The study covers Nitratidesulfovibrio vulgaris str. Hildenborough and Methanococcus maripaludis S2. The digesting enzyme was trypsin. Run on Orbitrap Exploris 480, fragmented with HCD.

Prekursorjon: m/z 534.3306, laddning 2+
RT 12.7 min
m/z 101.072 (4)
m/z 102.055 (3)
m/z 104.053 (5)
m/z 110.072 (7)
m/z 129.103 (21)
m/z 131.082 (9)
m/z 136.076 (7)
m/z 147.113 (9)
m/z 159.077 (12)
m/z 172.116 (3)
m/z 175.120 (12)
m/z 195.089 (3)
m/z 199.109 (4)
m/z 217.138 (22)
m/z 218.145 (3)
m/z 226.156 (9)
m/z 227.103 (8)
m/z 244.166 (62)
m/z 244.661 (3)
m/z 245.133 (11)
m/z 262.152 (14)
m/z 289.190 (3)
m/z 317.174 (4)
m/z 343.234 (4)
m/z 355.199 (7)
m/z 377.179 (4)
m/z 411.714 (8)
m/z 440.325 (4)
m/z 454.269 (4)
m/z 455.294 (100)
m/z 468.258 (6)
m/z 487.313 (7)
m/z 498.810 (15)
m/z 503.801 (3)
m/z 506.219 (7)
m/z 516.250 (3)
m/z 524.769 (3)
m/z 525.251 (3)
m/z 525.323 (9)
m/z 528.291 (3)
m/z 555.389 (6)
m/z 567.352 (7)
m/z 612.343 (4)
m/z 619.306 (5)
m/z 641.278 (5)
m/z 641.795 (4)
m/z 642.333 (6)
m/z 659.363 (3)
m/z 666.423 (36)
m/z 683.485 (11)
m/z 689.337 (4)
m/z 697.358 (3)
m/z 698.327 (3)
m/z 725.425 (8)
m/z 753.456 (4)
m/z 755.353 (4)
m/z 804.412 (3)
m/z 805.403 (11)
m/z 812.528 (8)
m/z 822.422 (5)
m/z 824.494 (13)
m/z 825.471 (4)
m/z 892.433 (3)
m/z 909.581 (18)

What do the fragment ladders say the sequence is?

Neutral precursor mass: 1066.647 Da, from m/z 534.3306 at charge 2+.

y ladder (C-terminus first), start = water + proton (19.018):
y1 147.113: +128.095 = K
y2 244.166: +97.053 = P
y3 343.234: +99.068 = V
y5 555.389: +212.155 = a gap (could be L/I + V, in either order)
y6 683.485: +128.096 = K
y7 812.528: +129.043 = E
y8 909.581: +97.053 = P
Interval from the last y ion to the full peptide (MH+): 158.07 = a gap (could be A + S, or G + T, in either order)

b ladder, read from the N-terminal end, beginning with a proton (1.007):
b2 159.077: +158.070 = a gap (could be A + S, or G + T, in either order)
b(n) 612.343: +453.266 = a gap (residues unknown)
b(n) 725.425: +113.082 = L/I
b(n) 824.494: +99.069 = V
From the last b ion to the whole peptide (MH+, less water): 225.15 = a gap (could be K + P, in either order)

Across the two ladders, b 612.343 to the complement of y 555.389: 99.07 = V

From these steps alone: [gap 158.070]PEKVLVPK. Read L as L or I.

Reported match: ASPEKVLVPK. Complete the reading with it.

The gap of 158.070 is AS, calculated 158.069.
Its calculated mass is 1066.639 Da, and the precursor gives 1066.647.

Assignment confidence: secure
Assignments: 102.06 (E immonium) | 129.10 (y1-H2O+) | 131.08 (a2+) | 147.11 (y1+) | 159.08 (b2+) | 199.11 (internal PE-CO) | 226.16 (y2-H2O+) | 227.10 (internal PE) | 244.17 (y2+) | 343.23 (y3+) | 355.20 (internal PEK) | 440.33 (internal KVLV) | 454.27 (internal PEKV) | 455.29 (y8++) | 498.81 (y9++) | 525.32 (precursor-H2O++) | 555.39 (y5+) | 567.35 (internal PEKVL) | 612.34 (b6+) | 666.42 (internal PEKVLV) | 683.49 (y6+) | 725.43 (b7+) | 812.53 (y7+) | 824.49 (b8+) | 909.58 (y8+)